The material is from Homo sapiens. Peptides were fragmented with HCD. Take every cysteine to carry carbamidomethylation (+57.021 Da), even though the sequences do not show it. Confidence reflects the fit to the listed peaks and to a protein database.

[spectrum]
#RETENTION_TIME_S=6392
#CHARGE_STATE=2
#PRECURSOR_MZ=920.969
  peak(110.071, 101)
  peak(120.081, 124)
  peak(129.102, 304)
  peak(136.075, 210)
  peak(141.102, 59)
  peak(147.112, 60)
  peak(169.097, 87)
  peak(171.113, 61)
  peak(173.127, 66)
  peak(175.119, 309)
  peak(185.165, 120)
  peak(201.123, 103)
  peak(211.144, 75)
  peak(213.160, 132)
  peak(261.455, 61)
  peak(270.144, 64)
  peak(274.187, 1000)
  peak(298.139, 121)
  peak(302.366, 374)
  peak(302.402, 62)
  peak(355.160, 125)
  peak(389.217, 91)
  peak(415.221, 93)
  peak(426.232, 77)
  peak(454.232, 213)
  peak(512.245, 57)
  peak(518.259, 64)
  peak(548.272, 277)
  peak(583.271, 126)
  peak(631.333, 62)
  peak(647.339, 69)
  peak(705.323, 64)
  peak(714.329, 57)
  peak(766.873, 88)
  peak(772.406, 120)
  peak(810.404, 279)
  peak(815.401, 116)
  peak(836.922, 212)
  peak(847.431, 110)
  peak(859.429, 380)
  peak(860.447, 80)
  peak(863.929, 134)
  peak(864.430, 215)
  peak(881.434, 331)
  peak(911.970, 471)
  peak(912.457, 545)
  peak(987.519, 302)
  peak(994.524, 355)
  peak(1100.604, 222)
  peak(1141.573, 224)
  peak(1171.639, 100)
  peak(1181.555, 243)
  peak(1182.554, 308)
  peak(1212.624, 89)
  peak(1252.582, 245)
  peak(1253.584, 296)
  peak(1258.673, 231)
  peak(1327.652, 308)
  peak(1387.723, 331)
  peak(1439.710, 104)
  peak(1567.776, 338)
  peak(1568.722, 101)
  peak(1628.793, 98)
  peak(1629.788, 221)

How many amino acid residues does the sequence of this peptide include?
Number of residues: 17.

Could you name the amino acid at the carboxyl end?
Arginine, R.

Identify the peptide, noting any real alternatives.
  PAEGVESALKNNIEDVR: secure, 99%

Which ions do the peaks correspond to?
m/z 141.102: a2
m/z 169.097: b2
m/z 175.119: y1
m/z 270.144: a3
m/z 274.187: y2
m/z 298.139: b3
m/z 355.160: b4
m/z 389.217: y3
m/z 426.232: a5
m/z 454.232: b5
m/z 518.259: y4
m/z 583.271: b6
m/z 772.406: y14^2+
m/z 836.922: y15^2+
m/z 859.429: y7
m/z 863.929: y16-NH3^2+
m/z 864.430: y16-NH3^2+ 13C
m/z 911.970: precursor-H2O^2+
m/z 912.457: precursor-NH3^2+
m/z 987.519: y8
m/z 1100.604: y9
m/z 1171.639: y10
m/z 1258.673: y11
m/z 1387.723: y12

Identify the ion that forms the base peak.
Identity of m/z 274.187: y2 - the last 2 residues (VR), charge 1+.

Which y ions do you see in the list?
y1, y2, y3, y4, y7, y8, y9, y10, y11, y12, y14 and y15.

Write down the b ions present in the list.
b2, b3, b4, b5 and b6.

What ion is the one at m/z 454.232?
The annotation at m/z 454.232 is b5, which stands for the first 5 residues (PAEGV), charge 1+.